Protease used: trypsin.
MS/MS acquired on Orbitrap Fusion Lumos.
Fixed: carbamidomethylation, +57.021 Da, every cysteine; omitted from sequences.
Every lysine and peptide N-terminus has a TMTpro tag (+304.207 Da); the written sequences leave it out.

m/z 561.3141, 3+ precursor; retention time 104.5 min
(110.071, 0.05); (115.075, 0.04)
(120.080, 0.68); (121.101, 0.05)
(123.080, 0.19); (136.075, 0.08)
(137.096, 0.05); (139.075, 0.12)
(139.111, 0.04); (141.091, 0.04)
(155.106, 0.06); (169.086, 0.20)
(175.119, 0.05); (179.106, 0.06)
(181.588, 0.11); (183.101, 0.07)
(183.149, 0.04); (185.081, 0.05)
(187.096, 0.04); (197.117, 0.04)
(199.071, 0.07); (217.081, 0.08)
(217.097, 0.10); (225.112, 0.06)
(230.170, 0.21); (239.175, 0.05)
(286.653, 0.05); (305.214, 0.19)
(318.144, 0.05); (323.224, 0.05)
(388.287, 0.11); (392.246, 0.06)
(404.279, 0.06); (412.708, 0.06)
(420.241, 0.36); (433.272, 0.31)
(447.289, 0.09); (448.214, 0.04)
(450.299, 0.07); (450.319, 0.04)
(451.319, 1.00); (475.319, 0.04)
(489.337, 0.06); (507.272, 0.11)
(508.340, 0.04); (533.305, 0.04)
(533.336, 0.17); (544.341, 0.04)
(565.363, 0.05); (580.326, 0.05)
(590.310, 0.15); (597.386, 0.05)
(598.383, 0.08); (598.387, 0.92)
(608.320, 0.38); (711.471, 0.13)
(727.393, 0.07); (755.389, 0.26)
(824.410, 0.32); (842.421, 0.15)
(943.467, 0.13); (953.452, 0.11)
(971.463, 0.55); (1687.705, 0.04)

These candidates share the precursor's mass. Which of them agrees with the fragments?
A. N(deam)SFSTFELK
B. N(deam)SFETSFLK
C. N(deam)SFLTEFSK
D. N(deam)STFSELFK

D
In terms of matched b and y ions, the counts are 4 for A, 5 for B, 3 for C and 9 for D.

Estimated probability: 0.99
Interpreted peaks: imm F = 120.08; SE-H2O internal = 199.07; SE internal = 217.08; cleaved tag = 305.21; a1 = 392.25; b1 = 420.24; y1 = 451.32; b2 = 507.27; a3 = 580.33; b3-H2O = 590.31; y2 = 598.39; b3 = 608.32; y3 = 711.47; a4 = 727.39; b4 = 755.39; b5-H2O = 824.41; b5 = 842.42; a6 = 943.47; b6-H2O = 953.45; b6 = 971.46